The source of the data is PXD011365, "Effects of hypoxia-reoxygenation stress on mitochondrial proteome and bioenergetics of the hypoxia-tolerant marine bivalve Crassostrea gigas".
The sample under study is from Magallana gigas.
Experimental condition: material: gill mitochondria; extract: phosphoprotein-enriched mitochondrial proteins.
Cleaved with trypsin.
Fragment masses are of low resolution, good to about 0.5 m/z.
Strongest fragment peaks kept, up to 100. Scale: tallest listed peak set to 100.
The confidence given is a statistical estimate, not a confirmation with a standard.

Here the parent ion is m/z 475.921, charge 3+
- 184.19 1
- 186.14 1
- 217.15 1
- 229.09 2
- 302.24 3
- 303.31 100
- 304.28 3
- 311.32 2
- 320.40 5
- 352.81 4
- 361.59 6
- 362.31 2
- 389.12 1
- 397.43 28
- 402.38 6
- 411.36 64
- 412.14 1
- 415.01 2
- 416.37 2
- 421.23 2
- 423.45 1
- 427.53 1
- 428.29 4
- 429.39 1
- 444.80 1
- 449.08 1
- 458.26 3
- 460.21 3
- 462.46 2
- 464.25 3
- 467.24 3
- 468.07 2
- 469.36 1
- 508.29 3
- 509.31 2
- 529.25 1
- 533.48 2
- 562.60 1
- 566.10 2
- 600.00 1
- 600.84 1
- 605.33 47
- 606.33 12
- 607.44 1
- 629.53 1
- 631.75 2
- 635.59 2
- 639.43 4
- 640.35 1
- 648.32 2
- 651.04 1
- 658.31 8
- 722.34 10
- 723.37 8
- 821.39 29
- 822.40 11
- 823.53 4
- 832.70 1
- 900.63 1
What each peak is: 508.29 -> y4, 605.33 -> y5 +P, 303.31 -> y5^2, 722.34 -> b7, 361.59 -> b7^2, 821.39 -> b8 +V, 411.36 -> b8^2, 460.21 -> b9^2 +P, 402.38 -> b8-18^2, 606.33 -> y5 M+1, 822.40 -> b8 M+1
Matches:
#1 GVAHDEIVPFSVR (confidence 99%)
Modified residues: none
Monoisotopic mass: 1424.7412 Da
Precursor neutral mass: 1424.741 Da
Residues the ladder does not order: G1-I7, F10-R13